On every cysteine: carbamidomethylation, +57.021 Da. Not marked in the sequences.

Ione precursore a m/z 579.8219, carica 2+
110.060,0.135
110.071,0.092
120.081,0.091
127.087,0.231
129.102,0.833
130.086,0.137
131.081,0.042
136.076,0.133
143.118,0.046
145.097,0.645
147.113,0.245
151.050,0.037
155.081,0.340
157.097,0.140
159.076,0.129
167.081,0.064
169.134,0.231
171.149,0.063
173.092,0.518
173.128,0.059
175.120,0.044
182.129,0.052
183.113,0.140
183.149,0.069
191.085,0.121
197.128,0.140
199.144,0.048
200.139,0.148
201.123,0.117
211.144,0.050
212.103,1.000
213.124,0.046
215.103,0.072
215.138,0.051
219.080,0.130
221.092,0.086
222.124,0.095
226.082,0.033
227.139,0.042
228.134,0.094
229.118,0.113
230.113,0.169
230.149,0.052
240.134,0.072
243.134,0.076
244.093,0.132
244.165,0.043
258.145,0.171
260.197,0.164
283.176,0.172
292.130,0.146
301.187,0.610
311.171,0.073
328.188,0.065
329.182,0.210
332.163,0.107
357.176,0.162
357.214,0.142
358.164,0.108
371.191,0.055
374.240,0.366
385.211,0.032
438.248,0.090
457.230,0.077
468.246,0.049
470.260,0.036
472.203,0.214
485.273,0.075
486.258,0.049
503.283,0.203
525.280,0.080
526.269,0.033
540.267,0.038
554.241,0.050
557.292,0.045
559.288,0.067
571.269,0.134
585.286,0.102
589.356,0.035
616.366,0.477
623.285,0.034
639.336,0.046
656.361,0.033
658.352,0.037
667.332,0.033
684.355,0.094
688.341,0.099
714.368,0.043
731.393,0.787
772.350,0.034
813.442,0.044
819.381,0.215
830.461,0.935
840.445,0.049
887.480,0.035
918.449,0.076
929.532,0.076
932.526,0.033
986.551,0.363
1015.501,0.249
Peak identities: {"y1+": 147.11, "y2+": 260.20, "y3+": 374.24, "y4+": 503.28, "y5+": 616.37, "y6+": 731.39, "y7+": 830.46, "y8+": 929.53, "y9+": 986.55, "b2+": 173.09, "b3+": 230.11, "b4+": 329.18, "b7+": 656.36, "y1-H2O+": 129.10, "y1-NH3+": 130.09, "y3-NH3+": 357.21, "y4-H2O+": 485.27, "y4-NH3+": 486.26, "y6-NH3+": 714.37, "y7-NH3+": 813.44, "b2-H2O+": 155.08, "b3-H2O+": 212.10, "b4-H2O+": 311.17, "a2+": 145.10, "a4+": 301.19, "int(TG-CO)": 131.08, "int(GV)": 157.10, "int(TG)": 159.08, "int(VV-CO)": 171.15, "int(VV)": 199.14, "int(NI-CO)": 200.14, "int(DL-CO)": 201.12, "int(VD)": 215.10, "int(LE-CO)": 215.14, "int(EN-H2O)": 226.08, "int(NI)": 228.13, "int(DL)": 229.12, "int(TGV-H2O)": 240.13, "int(LE)": 243.13, "int(EN)": 244.09, "int(TGV)": 258.15, "int(VDL)": 328.19, "int(LEN)": 357.18, "int(DLE)": 358.16, "int(GVVD)": 371.19, "int(VDLE)": 457.23, "int(LENI)": 470.26, "int(DLEN)": 472.20}
Top candidate: ATGVVDLENIK (very high, 99%)
Modified residues: none
Precursor error: +0.0 ppm
Share of listed intensity explained: 71%
Bond coverage: 9 of 10
Observed mass: 1157.629 Da
Residues the ladder does not order: A1-T2

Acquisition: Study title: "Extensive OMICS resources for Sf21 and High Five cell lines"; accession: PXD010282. Species in the dataset: Spodoptera frugiperda and Trichoplusia ni. The sample: strain: Sf21; material: cells; extract: tryptic peptides, high pH reversed-phase prefractionated; method: MaxQuant Andromeda peak list, HCD FTMS. Protein digestion was performed with trypsin. The software merged each recognised isotope cluster into one peak at charge 1.